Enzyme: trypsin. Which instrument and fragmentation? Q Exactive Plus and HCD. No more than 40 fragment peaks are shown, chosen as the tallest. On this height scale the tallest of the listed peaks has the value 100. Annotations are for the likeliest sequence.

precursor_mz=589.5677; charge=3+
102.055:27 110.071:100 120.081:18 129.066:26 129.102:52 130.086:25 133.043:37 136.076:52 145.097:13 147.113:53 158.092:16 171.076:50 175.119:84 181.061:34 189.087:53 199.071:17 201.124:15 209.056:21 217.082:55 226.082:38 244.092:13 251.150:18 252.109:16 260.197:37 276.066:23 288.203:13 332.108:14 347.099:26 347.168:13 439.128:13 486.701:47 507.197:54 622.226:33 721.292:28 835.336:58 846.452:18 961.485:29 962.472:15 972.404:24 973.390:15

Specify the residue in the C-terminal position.
Arginine, i.e. R.

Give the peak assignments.
102.06 is a1, 110.07 is immonium H, 133.04 is immonium C(cam), 136.08 is immonium Y, 158.09 is y1-NH3, 175.12 is y1, 226.08 is b2-H2O, 244.09 is b2, 251.15 is int. LH, 252.11 is int. HN, 276.07 is int. C(+57.02)D, 347.17 is y3, 439.13 is int. C(+57.02)DY, 486.70 is y8²⁺, 507.20 is y4, 622.23 is y5, 721.29 is y6, 835.34 is y7, 972.40 is y8

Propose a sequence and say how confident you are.
ENC(+57.02)DYLHNVDC(+57.02)GDR (confidence 0.99)

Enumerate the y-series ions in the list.
y1, y3, y4, y5, y6, y7 and y8.

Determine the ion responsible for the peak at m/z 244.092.
The ion at m/z 244.092 is b2, corresponding to the first 2 residues (EN), charge 1+.

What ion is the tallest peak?
m/z 110.071 represents immonium H, namely the immonium ion of histidine.

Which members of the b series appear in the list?
b2.